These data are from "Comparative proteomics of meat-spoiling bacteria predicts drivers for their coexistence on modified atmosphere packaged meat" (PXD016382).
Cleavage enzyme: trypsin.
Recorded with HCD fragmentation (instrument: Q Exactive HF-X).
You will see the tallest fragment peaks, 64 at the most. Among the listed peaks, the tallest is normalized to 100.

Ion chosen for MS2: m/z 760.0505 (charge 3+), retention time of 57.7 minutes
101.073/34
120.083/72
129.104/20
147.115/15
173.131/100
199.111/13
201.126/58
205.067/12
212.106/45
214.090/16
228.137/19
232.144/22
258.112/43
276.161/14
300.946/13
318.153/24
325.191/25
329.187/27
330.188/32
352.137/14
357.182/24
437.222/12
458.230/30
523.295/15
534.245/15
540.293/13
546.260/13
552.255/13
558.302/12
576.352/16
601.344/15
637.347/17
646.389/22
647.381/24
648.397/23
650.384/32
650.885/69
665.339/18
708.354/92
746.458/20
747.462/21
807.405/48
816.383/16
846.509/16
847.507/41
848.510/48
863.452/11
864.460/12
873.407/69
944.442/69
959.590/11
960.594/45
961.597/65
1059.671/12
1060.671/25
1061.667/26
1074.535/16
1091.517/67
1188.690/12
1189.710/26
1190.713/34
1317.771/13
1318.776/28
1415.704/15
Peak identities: y(2) +GR (232.144), y(7) (816.383), y(8) +G (873.407), y(9) +A (944.442), y(10) +F (1091.517), y(10)^2 (546.260), y(13) +PNI (1415.704), y(13)^2 (708.354), y(15)^2 +PT (807.405), b(2) +LS (201.126), b(5) +FM(ox)G (552.255), b(6) +L (665.339), b(8) +PT (863.452), b(10) +PN (1074.535), b(3)-H2O (330.188), b(5)-H2O (534.245), b(6)-CH4SO (601.344), a(2) (173.131), a(6) (637.347), internal M(ox)GL (318.153), internal PNI (325.191), internal FM(ox)G (352.137), internal PTPNI (523.295), imm. F (120.083), b(8) isotope (864.460)
Ranked matches:
  LSFM(ox)GLPTPNIFAGGENFHGR - confident
PTMs: oxidation on M4
Calculated monoisotopic mass: 2277.1001 Da
Precursor mass error: +13.0 ppm
Intensity explained: 47%
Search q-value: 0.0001